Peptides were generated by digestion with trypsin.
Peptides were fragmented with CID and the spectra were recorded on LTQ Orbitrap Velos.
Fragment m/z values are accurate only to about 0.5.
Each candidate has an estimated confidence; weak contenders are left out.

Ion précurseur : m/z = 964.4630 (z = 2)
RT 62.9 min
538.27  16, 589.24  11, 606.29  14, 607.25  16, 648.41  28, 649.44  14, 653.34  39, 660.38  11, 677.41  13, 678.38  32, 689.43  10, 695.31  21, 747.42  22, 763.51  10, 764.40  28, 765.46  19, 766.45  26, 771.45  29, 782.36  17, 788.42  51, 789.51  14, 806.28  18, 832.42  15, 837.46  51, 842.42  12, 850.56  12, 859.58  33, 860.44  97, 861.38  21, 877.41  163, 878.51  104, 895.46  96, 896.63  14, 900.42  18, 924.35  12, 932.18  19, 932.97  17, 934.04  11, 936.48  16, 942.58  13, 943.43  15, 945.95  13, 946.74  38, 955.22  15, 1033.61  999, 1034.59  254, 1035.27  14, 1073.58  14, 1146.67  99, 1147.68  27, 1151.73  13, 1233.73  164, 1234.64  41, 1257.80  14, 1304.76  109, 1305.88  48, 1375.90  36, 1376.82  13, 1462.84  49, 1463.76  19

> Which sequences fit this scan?
YGNMSAASIPVALDEAYR (99%)

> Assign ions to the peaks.
y5 at 653.34, b7-NH3 at 678.38, b7 at 695.31, b8-H2O at 764.40, y6 at 766.45, y15-H2O++ at 788.42, y7 at 837.46, b9-H2O at 877.41, b9-H2O M+1 at 878.51, b9 at 895.46, b9 M+1 at 896.63, y9 at 1033.61, y9 M+1 at 1034.59, y10 at 1146.67, y10 M+1 at 1147.68, y11 at 1233.73, y11 M+1 at 1234.64, y12 at 1304.76, y12 M+1 at 1305.88, y13 at 1375.90, y13 M+1 at 1376.82, y14 at 1462.84, y14 M+1 at 1463.76

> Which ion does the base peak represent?
Identity of m/z 1033.61: y9 - the last 9 residues (PVALDEAYR), charge 1+.

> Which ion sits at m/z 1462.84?
m/z: 1462.84 | Ion: y14 | Description: the last 14 residues (SAASIPVALDEAYR), charge 1+